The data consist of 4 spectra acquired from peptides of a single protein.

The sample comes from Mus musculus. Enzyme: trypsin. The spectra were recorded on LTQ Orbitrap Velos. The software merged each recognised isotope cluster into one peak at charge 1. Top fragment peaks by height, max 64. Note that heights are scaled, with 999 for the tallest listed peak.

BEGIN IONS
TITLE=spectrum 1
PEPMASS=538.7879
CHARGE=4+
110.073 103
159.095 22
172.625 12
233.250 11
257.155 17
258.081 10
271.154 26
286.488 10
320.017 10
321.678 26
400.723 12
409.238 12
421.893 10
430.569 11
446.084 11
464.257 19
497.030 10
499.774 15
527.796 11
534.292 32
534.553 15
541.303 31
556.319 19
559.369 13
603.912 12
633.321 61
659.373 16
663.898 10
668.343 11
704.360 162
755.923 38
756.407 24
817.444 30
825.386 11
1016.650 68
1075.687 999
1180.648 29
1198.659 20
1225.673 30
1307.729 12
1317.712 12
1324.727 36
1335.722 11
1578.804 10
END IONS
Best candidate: [TMT6plex]-SSHTWVALSHIAGLC[Propionamide]NR
Chance of being right: 0.99
Peak annotations:
| m/z | ion |
|---|---|
| 110.073 | H immonium |
| 159.095 | W immonium |
| 271.154 | b3(2+) |
| 321.678 | b4(2+) |
| 464.257 | b6(2+) |
| 499.774 | b7(2+) |
| 534.292 | precursor-H2O(4+) |
| 541.303 | b3 |
| 556.319 | b8(2+) |
| 633.321 | y5 |
| 704.360 | y6 |
| 755.923 | y13(2+) |
| 817.444 | y7 |
| 1180.648 | b9-H2O |
| 1198.659 | b9 |
| 1225.673 | y11 |
| 1307.729 | a10 |
| 1317.712 | b10-H2O |
| 1324.727 | y12 |
| 1335.722 | b10 |

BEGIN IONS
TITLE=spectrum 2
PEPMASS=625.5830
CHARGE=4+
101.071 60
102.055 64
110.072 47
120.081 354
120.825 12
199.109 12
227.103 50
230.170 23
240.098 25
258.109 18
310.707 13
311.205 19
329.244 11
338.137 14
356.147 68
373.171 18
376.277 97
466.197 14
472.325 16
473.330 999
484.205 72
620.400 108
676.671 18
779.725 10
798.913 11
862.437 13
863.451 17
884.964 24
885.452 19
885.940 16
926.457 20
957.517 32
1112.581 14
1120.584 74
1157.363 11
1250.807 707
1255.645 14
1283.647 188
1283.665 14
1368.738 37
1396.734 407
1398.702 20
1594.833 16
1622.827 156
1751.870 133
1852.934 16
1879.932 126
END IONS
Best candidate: [TMT6plex]-VLGFC[Propionamide]HYYLPEEQFPK[TMT6plex]
Chance of being right: 0.99
Peak annotations:
| m/z | ion |
|---|---|
| 101.071 | Q immonium |
| 102.055 | E immonium |
| 110.072 | H immonium |
| 120.081 | F immonium |
| 199.109 | int. PE-CO |
| 227.103 | int. PE |
| 230.170 | cleaved tag |
| 240.098 | int. EQ-H2O |
| 258.109 | int. EQ |
| 338.137 | int. PEE-H2O |
| 356.147 | int. PEE |
| 376.277 | y1 |
| 473.330 | y2 |
| 484.205 | int. PEEQ |
| 620.400 | y3 |
| 957.517 | b6 |
| 1120.584 | b7 |
| 1283.647 | b8 |
| 1368.738 | a9 |
| 1396.734 | b9 |
| 1594.833 | a11 |
| 1622.827 | b11 |
| 1751.870 | b12 |
| 1879.932 | b13 |

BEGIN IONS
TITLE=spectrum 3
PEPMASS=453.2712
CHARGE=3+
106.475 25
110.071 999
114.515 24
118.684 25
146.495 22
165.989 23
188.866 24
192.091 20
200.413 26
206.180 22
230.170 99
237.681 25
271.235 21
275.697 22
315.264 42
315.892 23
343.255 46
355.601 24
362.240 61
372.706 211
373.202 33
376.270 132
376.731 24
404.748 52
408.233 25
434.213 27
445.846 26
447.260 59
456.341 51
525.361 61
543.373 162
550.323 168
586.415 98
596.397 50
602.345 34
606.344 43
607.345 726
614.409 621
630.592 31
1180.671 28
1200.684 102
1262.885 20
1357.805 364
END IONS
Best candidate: [TMT6plex]-IISAHGC[Propionamide]K[TMT6plex]
Chance of being right: 0.99
Peak annotations:
| m/z | ion |
|---|---|
| 110.071 | H immonium |
| 230.170 | cleaved tag |
| 315.264 | a1 |
| 343.255 | b1 |
| 372.706 | y4(2+) |
| 404.748 | b6(2+) |
| 456.341 | b2 |
| 525.361 | b3-H2O |
| 543.373 | b3 |
| 550.323 | y2 |
| 586.415 | a4 |
| 596.397 | b4-H2O |
| 607.345 | y3 |
| 614.409 | b4 |
| 1357.805 | precursor |

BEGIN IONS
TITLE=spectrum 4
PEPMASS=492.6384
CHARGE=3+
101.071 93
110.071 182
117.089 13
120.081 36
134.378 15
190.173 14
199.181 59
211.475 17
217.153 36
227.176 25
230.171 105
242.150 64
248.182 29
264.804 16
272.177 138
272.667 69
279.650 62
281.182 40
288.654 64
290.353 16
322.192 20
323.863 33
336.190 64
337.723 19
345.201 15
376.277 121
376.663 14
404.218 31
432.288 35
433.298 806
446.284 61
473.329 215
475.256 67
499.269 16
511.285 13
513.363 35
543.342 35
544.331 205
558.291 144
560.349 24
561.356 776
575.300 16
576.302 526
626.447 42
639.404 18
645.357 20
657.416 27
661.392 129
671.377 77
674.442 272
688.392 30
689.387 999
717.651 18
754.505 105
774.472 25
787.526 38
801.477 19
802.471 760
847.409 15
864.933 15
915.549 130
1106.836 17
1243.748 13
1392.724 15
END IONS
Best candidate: [TMT6plex]-C[Propionamide]ATILLQGK[TMT6plex]
Chance of being right: 0.99
Peak annotations:
| m/z | ion |
|---|---|
| 101.071 | Q immonium |
| 199.181 | int. IL-CO |
| 217.153 | y2(2+) |
| 227.176 | int. IL |
| 230.171 | cleaved tag |
| 242.150 | int. LQ |
| 272.667 | y3-NH3(2+) |
| 281.182 | y3(2+) |
| 337.723 | y4(2+) |
| 376.277 | y1 |
| 404.218 | b1 |
| 433.298 | y2 |
| 475.256 | b2 |
| 544.331 | y3-NH3 |
| 558.291 | b3-H2O |
| 561.356 | y3 |
| 576.302 | b3 |
| 657.416 | y4-NH3 |
| 661.392 | a4 |
| 671.377 | b4-H2O |
| 674.442 | y4 |
| 689.387 | b4 |
| 774.472 | a5 |
| 787.526 | y5 |
| 802.471 | b5 |
| 915.549 | b6 |

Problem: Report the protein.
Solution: Sodium/potassium-transporting ATPase subunit alpha-3 (Atp1a3, Q6PIC6).

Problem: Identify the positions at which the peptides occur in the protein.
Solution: IISAHGCK (195-202), SSHTWVALSHIAGLCNR (404-420), CATILLQGK (508-516), VLGFCHYYLPEEQFPK (542-557).

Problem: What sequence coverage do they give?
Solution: They cover 5% of the protein, 50 of its 1013 residues.